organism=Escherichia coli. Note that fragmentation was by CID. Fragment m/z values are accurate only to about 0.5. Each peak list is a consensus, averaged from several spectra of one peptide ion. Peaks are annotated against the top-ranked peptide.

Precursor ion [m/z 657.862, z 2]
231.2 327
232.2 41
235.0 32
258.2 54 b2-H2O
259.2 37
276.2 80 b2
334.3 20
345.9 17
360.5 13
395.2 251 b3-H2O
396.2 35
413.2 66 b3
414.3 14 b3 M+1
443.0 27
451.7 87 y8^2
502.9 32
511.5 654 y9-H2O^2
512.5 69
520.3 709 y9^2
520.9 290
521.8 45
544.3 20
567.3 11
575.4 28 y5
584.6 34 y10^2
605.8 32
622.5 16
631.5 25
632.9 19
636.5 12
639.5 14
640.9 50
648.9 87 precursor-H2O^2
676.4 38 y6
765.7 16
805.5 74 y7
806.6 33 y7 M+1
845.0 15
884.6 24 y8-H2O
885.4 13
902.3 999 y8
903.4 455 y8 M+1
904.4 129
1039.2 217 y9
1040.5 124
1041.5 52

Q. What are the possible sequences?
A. FKHPETSTLVR
Conf.: near certain

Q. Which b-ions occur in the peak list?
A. b2 and b3.

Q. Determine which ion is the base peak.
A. Peak at m/z 902.3, assigned y8: the last 8 residues (PETSTLVR), charge 1+.

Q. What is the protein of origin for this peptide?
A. Esterase FrsA (frsA, P04335), residues 15 to 25.